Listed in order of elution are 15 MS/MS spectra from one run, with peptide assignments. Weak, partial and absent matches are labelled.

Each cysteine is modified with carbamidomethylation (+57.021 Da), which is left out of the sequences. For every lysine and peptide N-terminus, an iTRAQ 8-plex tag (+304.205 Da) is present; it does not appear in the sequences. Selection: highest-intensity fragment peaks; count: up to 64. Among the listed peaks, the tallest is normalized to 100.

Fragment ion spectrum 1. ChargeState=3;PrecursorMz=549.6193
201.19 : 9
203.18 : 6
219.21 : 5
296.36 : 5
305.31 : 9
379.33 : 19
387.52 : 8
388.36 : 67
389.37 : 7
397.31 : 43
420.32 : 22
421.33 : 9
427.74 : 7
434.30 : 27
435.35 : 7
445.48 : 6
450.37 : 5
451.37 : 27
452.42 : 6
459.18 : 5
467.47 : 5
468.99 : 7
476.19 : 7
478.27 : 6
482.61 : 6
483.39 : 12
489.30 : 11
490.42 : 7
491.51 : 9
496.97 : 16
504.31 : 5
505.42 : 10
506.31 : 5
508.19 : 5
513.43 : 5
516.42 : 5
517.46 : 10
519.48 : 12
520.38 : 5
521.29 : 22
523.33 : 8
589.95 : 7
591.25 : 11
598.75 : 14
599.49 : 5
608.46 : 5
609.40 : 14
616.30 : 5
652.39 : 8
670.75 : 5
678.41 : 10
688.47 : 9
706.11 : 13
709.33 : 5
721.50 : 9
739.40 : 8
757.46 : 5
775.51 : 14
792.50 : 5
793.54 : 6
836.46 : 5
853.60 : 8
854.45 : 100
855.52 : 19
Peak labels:
  451.37 y1
  609.40 y3
  305.31 y3++
  793.54 y5
  397.31 y5++
  523.33 b1
  652.39 b2
  739.40 b3
  854.45 b4
  427.74 b4++
  598.75 b8++
  434.30 y1-NH3
  388.36 y5-H2O++
  435.35 y1-NH3 isotope
  452.42 y1 isotope
  855.52 b4 isotope
First choice: W[Dioxidation]ESDPSGTK - probable, 90%
Elemental formula: C57[13C]14H111N17[15N]2O25 | Monoisotopic mass: 1645.8409 Da | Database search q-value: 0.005

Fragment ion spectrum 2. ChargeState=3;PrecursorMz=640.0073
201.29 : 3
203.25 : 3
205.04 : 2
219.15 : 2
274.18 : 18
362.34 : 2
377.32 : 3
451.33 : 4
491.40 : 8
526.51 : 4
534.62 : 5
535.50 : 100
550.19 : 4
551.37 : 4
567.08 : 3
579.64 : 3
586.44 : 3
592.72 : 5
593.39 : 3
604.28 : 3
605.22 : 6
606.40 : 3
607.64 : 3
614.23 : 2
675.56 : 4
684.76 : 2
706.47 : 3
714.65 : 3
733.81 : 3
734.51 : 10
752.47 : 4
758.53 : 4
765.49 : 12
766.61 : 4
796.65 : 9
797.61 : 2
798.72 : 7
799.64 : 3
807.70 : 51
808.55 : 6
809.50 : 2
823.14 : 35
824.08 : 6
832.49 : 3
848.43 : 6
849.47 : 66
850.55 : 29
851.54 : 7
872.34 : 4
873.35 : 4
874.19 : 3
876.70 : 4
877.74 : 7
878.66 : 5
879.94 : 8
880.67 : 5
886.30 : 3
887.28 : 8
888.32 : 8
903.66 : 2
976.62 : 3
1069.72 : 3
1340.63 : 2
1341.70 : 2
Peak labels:
  274.18 y2
  1069.72 y6
  535.50 y6++
  714.65 y9++
  362.34 b1
  491.40 b2
  734.51 b4
  849.47 b5
  758.53 b8++
  823.14 b9++
  850.55 b5 isotope
First choice: GENEN[Deamidated]SKFEVR - secure, 98%
Elemental formula: C68[13C]14H132N22[15N]2O28 | Monoisotopic mass: 1917.0053 Da | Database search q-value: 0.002

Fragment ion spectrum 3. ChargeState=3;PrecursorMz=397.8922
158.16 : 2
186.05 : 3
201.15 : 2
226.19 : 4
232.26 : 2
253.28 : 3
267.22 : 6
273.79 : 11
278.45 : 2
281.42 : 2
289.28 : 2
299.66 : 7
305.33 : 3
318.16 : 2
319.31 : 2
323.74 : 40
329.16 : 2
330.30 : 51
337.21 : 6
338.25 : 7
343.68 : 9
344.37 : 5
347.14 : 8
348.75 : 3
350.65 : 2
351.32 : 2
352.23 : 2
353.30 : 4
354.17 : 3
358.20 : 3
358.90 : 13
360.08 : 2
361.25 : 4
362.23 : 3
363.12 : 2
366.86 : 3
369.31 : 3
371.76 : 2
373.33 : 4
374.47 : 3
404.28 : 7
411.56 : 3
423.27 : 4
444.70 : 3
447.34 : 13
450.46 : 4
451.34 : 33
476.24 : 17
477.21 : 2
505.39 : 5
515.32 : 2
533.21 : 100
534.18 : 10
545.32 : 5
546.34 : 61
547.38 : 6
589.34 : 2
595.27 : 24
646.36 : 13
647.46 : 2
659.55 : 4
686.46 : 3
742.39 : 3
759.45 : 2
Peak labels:
  347.14 y3
  476.24 y4
  533.21 y5
  267.22 y5++
  646.36 y6
  323.74 y6++
  447.34 b2
  546.34 b3
  273.79 b3++
  330.30 b4++
  358.90 b5++
  329.16 y3-H2O
  477.21 y4 isotope
  534.18 y5 isotope
  547.38 b3 isotope
  647.46 y6 isotope
First choice: AAVLGEN[Deamidated]GR - probable, 95%
Elemental formula: C43[13C]7H86N15[15N]O17 | Monoisotopic mass: 1190.6562 Da | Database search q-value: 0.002

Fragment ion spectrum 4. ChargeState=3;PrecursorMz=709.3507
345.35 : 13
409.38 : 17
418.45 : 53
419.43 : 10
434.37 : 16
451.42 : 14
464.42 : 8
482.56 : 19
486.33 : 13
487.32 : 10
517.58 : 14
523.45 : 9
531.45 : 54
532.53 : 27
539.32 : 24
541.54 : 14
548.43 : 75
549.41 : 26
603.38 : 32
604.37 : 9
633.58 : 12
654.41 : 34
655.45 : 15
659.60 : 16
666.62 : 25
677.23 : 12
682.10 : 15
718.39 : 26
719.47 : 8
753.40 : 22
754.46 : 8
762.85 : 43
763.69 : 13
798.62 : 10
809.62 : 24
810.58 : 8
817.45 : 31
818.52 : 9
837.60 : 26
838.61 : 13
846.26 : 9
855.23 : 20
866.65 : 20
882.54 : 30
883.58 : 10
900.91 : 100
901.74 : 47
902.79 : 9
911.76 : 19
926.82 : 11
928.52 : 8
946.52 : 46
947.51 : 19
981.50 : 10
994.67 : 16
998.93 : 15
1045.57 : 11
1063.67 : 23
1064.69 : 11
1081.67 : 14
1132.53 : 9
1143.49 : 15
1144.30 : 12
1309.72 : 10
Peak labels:
  409.38 y3
  603.38 y5
  718.39 y6
  817.45 y7
  946.52 y8
  1045.57 y9
  523.45 y9++
  1132.53 y10
  659.60 y12++
  798.62 y14++
  855.23 y15++
  418.45 b1
  531.45 b2
  809.62 b4
  866.65 b5
  994.67 b6
  1081.67 b7
  1309.72 b9
  762.85 b11++
  928.52 y8-H2O
  1063.67 b7-H2O
  666.62 a3
  419.43 b1 isotope
  604.37 y5 isotope
  719.47 y6 isotope
  810.58 b4 isotope
  818.52 y7 isotope
  947.51 y8 isotope
First choice: ILYN[Deamidated]GQSVEVDGHSM[Oxidation]R - probable, 95%
Elemental formula: C83[13C]7H144N25[15N]O31S | Monoisotopic mass: 2125.0417 Da | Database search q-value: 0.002

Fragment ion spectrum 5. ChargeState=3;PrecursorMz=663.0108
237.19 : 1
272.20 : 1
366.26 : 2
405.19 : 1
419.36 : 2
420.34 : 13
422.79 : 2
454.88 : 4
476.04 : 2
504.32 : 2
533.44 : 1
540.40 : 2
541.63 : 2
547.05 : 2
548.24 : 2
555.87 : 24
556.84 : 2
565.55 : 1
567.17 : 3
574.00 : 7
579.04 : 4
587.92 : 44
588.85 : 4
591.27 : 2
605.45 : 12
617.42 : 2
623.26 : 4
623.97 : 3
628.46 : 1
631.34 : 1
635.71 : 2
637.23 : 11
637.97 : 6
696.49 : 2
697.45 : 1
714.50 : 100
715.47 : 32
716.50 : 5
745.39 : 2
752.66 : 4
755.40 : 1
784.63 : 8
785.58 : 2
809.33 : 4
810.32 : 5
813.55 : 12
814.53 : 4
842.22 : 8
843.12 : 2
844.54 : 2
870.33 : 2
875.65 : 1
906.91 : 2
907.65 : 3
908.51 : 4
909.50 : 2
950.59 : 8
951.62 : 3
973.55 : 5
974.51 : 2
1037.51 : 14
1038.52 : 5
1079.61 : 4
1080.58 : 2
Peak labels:
  504.32 y4
  714.50 y6
  813.55 y7
  950.59 y8
  476.04 y8++
  1079.61 y9
  540.40 y9++
  784.63 y13++
  420.34 b1
  809.33 b4
  908.51 b5
  1037.51 b6
  587.92 b7++
  637.23 b8++
  906.91 b13++
  696.49 y6-H2O
  697.45 y6-H2O isotope
  715.47 y6 isotope
  814.53 y7 isotope
  909.50 b5 isotope
  951.62 y8 isotope
  1038.52 b6 isotope
  1080.58 y9 isotope
First choice: N[Deamidated]M[Oxidation]QNVEHVPLTLDR - probable, 85%; alternatively NM[Oxidation]QN[Deamidated]VEHVPLTLDR - outside chance, 10%
Too few site-determining ions to place the modification firmly.
Elemental formula: C77[13C]7H139N24[15N]O28S | Monoisotopic mass: 1986.0147 Da | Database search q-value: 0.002

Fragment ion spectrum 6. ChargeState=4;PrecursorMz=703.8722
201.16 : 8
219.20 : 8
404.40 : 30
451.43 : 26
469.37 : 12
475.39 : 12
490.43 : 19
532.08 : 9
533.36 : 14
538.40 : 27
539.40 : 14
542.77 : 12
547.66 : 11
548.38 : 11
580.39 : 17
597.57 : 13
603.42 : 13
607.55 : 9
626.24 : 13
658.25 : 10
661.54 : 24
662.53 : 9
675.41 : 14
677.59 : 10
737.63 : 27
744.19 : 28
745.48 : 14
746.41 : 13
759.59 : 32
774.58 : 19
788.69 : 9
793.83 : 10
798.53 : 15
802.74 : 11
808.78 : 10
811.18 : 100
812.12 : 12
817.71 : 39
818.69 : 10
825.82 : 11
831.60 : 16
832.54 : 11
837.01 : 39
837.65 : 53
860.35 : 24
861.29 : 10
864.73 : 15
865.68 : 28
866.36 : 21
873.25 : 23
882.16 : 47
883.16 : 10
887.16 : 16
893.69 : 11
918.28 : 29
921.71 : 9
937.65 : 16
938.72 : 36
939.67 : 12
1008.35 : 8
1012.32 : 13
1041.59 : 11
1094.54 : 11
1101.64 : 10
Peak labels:
  451.43 y1
  538.40 y2
  607.55 y5++
  744.19 y8++
  817.71 y9++
  882.16 y10++
  938.72 y11++
  533.36 b2
  661.54 b3
  774.58 b4
  937.65 b5
  662.53 b3 isotope
First choice: IDQLM[Dioxidation]IEM[Oxidation]DGTENKSK - probable, 90%
Elemental formula: C97[13C]21H202N29[15N]3O41S2 | Monoisotopic mass: 2811.4762 Da | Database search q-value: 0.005

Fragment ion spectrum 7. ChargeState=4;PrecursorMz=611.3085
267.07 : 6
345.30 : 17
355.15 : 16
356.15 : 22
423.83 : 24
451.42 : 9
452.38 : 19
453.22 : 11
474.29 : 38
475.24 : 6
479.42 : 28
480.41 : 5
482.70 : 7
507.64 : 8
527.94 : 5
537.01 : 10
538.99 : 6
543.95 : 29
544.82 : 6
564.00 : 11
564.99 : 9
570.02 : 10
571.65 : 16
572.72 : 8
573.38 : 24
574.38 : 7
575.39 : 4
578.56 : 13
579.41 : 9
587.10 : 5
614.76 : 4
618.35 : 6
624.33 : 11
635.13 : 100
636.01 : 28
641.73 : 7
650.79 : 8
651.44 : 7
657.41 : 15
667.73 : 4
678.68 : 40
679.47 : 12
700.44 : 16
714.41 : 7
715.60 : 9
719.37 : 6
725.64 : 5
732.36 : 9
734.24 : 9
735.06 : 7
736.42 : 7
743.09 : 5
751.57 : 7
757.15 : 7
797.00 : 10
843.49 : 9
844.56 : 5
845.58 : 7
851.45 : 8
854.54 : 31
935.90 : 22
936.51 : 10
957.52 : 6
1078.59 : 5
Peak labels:
  451.42 y1
  732.36 y4
  537.01 y7++
  635.13 y9++
  423.83 y9+++
  678.68 y10++
  452.38 b1
  543.95 b6++
  479.42 y6++ or b5++
  843.49 b4 or y5-NH3
First choice: FFDENESPVDPQHGSK at M+1 - secure, 98%
Elemental formula: C94[13C]14H161N27[15N]2O35 | Monoisotopic mass: 2440.2120 Da | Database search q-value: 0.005

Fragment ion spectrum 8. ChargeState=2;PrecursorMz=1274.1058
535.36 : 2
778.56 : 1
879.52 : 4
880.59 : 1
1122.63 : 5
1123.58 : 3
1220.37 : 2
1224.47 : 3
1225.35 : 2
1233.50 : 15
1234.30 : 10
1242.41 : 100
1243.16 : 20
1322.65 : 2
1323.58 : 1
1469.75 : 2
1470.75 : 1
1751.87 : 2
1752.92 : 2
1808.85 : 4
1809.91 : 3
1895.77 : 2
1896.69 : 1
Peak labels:
  535.36 y4
  879.52 y7
  1122.63 y9
  1322.65 y11
  1469.75 y12
  1808.85 y16
  1233.50 y10-H2O
  880.59 y7 isotope
  1123.58 y9 isotope
  1234.30 y10-H2O isotope
  1323.58 y11 isotope
  1470.75 y12 isotope
  1809.91 y16 isotope
First choice: AM[Dioxidation]LSGPGQFAENETNEVNFR - uncertain, 40%

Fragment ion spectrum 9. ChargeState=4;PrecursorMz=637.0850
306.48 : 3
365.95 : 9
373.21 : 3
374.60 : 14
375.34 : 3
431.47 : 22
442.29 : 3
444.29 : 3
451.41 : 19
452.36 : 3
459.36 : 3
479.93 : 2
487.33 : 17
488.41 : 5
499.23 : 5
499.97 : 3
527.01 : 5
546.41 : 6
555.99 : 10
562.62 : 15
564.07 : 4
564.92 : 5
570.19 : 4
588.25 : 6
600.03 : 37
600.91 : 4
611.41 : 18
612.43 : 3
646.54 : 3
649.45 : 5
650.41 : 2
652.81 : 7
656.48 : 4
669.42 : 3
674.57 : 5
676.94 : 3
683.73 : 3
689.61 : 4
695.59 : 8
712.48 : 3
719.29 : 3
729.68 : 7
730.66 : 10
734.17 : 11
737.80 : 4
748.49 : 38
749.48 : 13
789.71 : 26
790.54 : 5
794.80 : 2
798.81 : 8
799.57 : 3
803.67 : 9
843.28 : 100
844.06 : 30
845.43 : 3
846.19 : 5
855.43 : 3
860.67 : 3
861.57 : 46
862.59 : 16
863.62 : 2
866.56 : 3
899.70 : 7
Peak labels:
  451.41 y1
  611.41 y2
  600.03 y7++
  843.28 y11++
  649.45 b4
  748.49 b5
  861.57 b6
  431.47 b6++
  452.36 y1 isotope
  612.43 y2 isotope
  650.41 b4 isotope
  749.48 b5 isotope
  862.59 b6 isotope
First choice: AGDTVIPLYIP[Oxidation]QCGECK - uncertain, 60%

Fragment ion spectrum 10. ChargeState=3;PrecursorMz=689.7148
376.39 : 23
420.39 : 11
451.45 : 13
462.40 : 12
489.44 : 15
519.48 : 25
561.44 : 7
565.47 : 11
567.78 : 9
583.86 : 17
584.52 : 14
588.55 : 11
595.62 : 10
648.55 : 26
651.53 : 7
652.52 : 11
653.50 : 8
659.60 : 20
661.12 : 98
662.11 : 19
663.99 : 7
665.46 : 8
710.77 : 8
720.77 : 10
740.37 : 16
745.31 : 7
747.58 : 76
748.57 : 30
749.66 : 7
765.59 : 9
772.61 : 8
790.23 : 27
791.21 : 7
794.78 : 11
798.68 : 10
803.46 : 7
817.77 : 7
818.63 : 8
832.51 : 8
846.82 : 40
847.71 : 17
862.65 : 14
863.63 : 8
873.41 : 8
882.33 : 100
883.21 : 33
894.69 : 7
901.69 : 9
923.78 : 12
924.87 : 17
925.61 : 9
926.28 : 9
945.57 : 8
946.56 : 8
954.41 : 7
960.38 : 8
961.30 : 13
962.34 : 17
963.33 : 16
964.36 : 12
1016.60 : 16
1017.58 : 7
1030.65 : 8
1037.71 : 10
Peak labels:
  462.40 y4
  561.44 y5
  747.58 y7
  862.65 y8
  1030.65 y10
  790.23 y15++
  846.82 y16++
  376.39 b1
  489.44 b2
  588.55 b3
  659.60 b4
  772.61 b5
  923.78 b6
  1037.71 b7
  661.12 b10++
  710.77 b11++
  894.69 b15-H2O++
  648.55 y6 or y12++
  748.57 y7 isotope
  863.63 y8 isotope
First choice: AIVAIENPADVSVISSR and a sodium ion in place of a proton (+21.982 Da), position not fixed by the fragments - probable, 90%

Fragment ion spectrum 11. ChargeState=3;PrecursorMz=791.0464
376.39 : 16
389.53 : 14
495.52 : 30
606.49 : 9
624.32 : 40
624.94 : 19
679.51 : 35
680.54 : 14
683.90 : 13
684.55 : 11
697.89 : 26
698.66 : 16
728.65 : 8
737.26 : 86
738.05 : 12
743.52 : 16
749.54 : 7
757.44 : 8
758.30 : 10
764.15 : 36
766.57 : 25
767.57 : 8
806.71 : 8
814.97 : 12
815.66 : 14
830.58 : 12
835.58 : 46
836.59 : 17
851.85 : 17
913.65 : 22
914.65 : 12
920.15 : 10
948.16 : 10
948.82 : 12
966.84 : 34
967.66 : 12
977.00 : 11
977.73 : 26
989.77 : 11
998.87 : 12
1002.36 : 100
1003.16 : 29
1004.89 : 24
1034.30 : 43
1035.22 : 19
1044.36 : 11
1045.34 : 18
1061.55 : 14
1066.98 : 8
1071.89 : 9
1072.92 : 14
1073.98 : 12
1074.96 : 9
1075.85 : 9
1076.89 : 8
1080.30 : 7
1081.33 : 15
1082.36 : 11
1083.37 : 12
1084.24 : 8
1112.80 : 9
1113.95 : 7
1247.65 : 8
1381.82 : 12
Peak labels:
  743.52 y6
  830.58 y7
  977.73 y8
  758.30 y12++
  815.66 y13++
  948.16 y15++
  998.87 y16++
  376.39 b1
  1247.65 b8
  624.32 b8++
  697.89 b9++
  814.97 b11++
  920.15 b13++
  977.00 b14++
First choice: ATENDIYNFFSPLNPM[Oxidation]R and a sodium ion in place of a proton (+21.982 Da), position not fixed by the fragments - outside chance, 30%; alternatively ATENDIYNFFSPLNP[Oxidation]MR and a sodium ion in place of a proton (+21.982 Da), position not fixed by the fragments - outside chance, 5%
Too few site-determining ions to place the modification firmly.

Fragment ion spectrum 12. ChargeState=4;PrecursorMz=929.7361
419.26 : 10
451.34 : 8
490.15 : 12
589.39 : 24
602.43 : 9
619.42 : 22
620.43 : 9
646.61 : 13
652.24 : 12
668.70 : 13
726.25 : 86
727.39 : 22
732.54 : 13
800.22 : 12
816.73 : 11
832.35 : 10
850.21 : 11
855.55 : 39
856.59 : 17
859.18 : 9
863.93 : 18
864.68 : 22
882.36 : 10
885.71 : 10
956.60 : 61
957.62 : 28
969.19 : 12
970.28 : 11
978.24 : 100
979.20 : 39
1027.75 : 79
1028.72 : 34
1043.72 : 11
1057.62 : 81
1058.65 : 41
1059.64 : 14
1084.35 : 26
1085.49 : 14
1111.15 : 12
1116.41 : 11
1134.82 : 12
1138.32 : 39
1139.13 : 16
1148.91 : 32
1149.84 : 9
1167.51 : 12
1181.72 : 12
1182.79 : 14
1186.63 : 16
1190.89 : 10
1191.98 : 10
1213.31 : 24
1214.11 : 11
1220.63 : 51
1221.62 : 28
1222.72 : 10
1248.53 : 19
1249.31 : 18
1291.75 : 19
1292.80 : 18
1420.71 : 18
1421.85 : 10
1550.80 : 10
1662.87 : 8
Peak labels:
  589.39 y4
  855.55 y6
  956.60 y7
  1057.62 y8
  1220.63 y9
  1291.75 y10
  646.61 y10++
  1420.71 y11
  1662.87 y13
  832.35 y13++
  419.26 b1
  619.42 b3
  732.54 b4
  668.70 b7++
  726.25 b8++
  978.24 b12++
  1027.75 b13++
  1084.35 b14++
  1148.91 b15++
  1213.31 b16++
  602.43 b3-NH3
  620.43 b3 isotope
  856.59 y6 isotope
  957.62 y7 isotope
  1058.65 y8 isotope
  1221.62 y9 isotope
  1292.80 y10 isotope
  1421.85 y11 isotope
First choice: NAEIGNKDFELDVLEEAYTTEHW[Oxidation]LVR - outside chance, 35%

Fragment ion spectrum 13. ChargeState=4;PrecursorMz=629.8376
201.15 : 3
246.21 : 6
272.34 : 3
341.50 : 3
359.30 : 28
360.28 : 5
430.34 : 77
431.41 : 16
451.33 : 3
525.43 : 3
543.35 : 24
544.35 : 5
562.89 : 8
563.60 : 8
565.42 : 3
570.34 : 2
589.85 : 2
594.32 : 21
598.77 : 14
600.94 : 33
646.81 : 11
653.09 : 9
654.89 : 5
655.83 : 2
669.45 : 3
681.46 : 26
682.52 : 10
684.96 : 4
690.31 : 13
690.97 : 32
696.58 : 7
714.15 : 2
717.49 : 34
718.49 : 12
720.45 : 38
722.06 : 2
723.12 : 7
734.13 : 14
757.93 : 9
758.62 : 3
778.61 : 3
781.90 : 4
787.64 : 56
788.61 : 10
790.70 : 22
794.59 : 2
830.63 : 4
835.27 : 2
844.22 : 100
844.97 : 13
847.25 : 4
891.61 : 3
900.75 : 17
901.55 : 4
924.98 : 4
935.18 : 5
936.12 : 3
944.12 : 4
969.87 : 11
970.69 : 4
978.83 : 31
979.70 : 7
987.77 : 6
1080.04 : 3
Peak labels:
  246.21 y2
  359.30 y3
  430.34 y4
  543.35 y5
  272.34 y5++
  717.49 y7
  830.63 y8
  720.45 y13++
  598.77 y16+++
  594.32 b2
  723.12 b9++
  787.64 b10++
  844.22 b11++
  900.75 b12++
  944.12 b13++
  987.77 b14++
  525.43 y5-H2O
  978.83 b14-H2O++
  360.28 y3 isotope
  431.41 y4 isotope
  544.35 y5 isotope
  718.49 y7 isotope
First choice: ECEQILH[Oxidation]DVELLSSLALAR - favoured, 70%

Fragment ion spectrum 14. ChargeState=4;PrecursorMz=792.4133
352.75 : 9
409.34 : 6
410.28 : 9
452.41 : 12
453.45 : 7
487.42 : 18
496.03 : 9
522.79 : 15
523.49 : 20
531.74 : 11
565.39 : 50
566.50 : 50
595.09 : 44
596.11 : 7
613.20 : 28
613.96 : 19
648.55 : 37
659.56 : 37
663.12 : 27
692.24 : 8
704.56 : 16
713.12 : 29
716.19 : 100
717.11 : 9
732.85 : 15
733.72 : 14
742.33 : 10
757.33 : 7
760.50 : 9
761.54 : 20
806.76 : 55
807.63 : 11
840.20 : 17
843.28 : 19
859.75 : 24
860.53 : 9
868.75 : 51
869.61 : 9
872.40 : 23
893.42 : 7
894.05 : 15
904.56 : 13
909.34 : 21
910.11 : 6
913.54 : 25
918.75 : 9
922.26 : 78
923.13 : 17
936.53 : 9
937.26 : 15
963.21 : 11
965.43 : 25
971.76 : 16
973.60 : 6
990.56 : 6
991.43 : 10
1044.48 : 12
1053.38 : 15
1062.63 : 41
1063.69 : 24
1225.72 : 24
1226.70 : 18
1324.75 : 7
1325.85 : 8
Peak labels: none
First choice: no peptide assigned

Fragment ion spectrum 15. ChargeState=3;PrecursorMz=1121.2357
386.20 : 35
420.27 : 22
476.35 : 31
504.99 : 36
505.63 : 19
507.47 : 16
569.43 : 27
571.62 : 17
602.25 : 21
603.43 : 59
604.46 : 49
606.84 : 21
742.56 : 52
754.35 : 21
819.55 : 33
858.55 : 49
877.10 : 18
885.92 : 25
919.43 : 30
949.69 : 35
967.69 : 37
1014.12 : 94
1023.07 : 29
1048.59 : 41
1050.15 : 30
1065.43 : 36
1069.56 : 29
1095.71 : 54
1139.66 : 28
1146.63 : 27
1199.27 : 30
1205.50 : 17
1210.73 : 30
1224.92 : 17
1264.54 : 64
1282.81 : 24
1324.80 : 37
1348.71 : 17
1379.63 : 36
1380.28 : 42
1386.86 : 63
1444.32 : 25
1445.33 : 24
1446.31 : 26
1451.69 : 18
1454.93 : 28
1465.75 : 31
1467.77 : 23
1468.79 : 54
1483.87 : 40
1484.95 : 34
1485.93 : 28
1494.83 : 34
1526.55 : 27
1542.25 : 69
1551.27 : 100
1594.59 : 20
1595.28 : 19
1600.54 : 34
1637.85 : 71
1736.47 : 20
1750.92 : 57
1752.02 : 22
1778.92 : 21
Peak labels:
  476.35 y4
  604.46 y5
  819.55 y7
  1095.71 y9
  1483.87 y12
  742.56 y12++
  919.43 y15++
  1139.66 b7
  1210.73 b8
  1467.77 b11
  1637.85 b13
  1750.92 b14
  1379.63 b22++
  1551.27 b25++
  1594.59 b26++
  1484.95 y12 isotope
  1752.02 b14 isotope
First choice: SSQNW[Dioxidation]SLAADAGLLQFLQEFSQQTISR - favoured, 80%

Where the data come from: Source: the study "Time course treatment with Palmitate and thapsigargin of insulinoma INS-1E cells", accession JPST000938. Sample origin: Rattus rattus. Experimental condition: material: INS-1E insulinoma cells; strain: INS-1E. For digestion, trypsin was used. The peptide ions were fragmented by CID; the mass spectrometer was LTQ Orbitrap Velos. The fragment scans are low resolution (about ±0.5 m/z).